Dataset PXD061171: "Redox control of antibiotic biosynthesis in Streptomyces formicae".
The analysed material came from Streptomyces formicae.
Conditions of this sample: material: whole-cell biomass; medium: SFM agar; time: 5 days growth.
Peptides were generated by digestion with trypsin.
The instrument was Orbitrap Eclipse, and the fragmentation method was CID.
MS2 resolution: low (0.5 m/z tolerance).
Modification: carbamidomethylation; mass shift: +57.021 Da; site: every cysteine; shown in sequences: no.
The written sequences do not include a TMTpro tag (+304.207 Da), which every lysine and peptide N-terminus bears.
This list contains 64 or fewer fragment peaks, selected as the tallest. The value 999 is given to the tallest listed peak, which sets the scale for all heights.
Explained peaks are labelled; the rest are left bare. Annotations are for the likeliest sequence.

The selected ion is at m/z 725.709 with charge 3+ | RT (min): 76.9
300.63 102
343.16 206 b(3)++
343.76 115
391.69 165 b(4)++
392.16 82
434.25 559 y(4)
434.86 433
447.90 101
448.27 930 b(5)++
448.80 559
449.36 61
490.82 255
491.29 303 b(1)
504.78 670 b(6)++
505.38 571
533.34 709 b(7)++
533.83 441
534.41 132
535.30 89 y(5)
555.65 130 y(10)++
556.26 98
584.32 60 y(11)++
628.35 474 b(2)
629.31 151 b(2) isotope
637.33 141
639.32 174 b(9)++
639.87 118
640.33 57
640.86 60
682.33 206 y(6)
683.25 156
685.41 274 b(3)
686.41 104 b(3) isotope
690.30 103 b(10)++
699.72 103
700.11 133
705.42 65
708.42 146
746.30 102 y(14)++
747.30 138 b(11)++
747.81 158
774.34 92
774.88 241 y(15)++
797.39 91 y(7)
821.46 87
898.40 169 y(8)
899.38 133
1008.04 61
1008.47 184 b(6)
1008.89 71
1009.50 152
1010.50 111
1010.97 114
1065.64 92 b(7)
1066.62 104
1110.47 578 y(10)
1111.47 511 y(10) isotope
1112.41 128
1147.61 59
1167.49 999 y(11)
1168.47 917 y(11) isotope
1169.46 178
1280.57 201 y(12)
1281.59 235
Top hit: WHGPLLGPDTDFTGTTR [secure, 99%]
Chemical formula: C92[13C]7H148N24[15N]2O29
Calculated monoisotopic mass: 2174.1081 Da
From protein: Putative secreted alkaline phosphatase (KY5_0421, A0A291Q135)
Position in protein: 88-104